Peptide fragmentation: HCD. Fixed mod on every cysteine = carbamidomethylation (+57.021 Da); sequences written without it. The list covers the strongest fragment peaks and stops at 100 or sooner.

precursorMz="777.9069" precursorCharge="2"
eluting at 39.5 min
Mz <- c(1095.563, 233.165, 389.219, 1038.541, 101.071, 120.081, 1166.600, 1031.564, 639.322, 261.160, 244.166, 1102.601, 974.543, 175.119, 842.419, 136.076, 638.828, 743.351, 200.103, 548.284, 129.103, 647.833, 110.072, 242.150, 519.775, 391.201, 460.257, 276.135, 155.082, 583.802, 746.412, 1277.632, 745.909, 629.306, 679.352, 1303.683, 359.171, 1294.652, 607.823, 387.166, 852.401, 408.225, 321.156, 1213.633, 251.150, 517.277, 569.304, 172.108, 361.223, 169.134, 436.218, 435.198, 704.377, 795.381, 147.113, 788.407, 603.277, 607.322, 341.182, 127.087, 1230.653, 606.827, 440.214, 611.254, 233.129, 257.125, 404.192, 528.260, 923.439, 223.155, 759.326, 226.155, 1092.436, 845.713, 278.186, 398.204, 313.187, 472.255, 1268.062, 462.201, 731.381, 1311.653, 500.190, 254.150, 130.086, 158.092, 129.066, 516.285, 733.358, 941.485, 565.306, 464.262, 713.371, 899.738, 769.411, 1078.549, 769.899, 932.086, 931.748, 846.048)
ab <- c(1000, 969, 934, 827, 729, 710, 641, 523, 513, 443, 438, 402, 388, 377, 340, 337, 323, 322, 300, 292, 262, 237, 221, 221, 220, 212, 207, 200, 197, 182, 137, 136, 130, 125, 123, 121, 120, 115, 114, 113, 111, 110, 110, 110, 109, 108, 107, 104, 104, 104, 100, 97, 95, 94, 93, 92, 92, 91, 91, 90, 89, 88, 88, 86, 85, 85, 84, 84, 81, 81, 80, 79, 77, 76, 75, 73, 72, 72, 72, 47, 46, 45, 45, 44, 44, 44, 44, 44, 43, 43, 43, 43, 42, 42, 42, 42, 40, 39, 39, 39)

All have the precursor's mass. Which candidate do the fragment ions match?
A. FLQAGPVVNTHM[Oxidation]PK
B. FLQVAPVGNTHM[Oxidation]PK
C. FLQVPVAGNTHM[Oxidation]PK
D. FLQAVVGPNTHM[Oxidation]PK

A, sequence FLQAGPVVNTHM[Oxidation]PK.

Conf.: 0.99
Interpreted peaks:
* 101.071 = Imm-Q
* 110.072 = Imm-H
* 120.081 = Imm-F
* 127.087 = int(GP-CO)
* 129.066 = int(AG)
* 129.103 = y1-H2O
* 130.086 = y1-NH3
* 147.113 = y1
* 155.082 = int(GP)
* 172.108 = int(QA-CO)
* 200.103 = int(QA)
* 226.155 = y2-H2O
* 233.165 = a2
* 242.150 = int(LQ)
* 244.166 = y2
* 254.150 = int(GPV)
* 257.125 = int(QAG)
* 261.160 = b2
* 313.187 = int(LQA)
* 361.223 = a3
* 389.219 = b3
* 391.201 = y3
* 460.257 = b4
* 464.262 = y4-CH4SO
* 500.190 = int(NTHM[Oxidation])
* 516.285 = y10-CH4SO^2+
* 517.277 = b5
* 519.775 = y9^2+
* 528.260 = y4
* 548.284 = y10^2+
* 565.306 = y5-CH4SO
* 583.802 = y11^2+
* 629.306 = y5
* 638.828 = y12-H2O^2+
* 639.322 = y12-NH3^2+
* 647.833 = y12^2+
* 679.352 = y6-CH4SO
* 704.377 = y13^2+
* 743.351 = y6
* 745.909 = precursor-CH4SO^2+
* 746.412 = precursor-CH4SO^2+ M+1
* 842.419 = y7
* 941.485 = y8
* 974.543 = y9-CH4SO
* 1031.564 = y10-CH4SO
* 1038.541 = y9
* 1095.563 = y10
* 1102.601 = y11-CH4SO
* 1166.600 = y11
* 1230.653 = y12-CH4SO
* 1277.632 = y12-NH3
* 1294.652 = y12
* 1311.653 = b12